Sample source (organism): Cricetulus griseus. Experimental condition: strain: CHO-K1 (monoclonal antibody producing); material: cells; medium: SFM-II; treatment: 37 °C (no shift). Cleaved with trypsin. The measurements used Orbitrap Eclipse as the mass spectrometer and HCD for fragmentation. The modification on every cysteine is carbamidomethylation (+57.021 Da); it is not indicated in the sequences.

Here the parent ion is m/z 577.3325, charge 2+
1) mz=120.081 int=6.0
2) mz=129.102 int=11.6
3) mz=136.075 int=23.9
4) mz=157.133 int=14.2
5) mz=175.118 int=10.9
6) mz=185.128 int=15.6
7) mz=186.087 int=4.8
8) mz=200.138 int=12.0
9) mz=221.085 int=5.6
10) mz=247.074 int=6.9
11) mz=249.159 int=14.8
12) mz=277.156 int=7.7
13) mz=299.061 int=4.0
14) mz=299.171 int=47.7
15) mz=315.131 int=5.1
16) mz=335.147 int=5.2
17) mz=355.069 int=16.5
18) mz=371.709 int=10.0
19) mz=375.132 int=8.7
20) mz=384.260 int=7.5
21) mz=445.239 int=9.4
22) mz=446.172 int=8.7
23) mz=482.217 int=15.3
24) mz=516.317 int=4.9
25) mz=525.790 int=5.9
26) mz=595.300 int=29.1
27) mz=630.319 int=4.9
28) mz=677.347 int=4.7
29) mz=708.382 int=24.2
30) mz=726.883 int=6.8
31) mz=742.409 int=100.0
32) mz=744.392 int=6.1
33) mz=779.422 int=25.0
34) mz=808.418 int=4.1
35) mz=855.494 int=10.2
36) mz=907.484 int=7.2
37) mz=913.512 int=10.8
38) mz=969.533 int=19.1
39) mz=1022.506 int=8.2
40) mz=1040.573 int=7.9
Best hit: LANLPEEVIR
Probability correct: 0.99
Not ruled out: nothing close
Mods: none
Formula: C51H88N14O16
Precursor error: +0.2 ppm
Bond coverage: 6 of 9
Measured neutral mass: 1152.650 Da
Assignments: 157.13 a2, 175.12 y1, 185.13 b2, 186.09 int(AN), 299.17 b3, 371.71 y6++, 516.32 y4, 742.41 y6, 855.49 y7, 969.53 y8, 1040.57 y9
Looks chimeric with: MDQAIIFCR, 2+, precursor 577.27. Ions: 247.07 b2, 335.15 y2, 375.13 b3, 446.17 b4, 482.22 y3, 595.30 y4, 708.38 y5, 779.42 y6, 907.48 y7, 1022.51 y8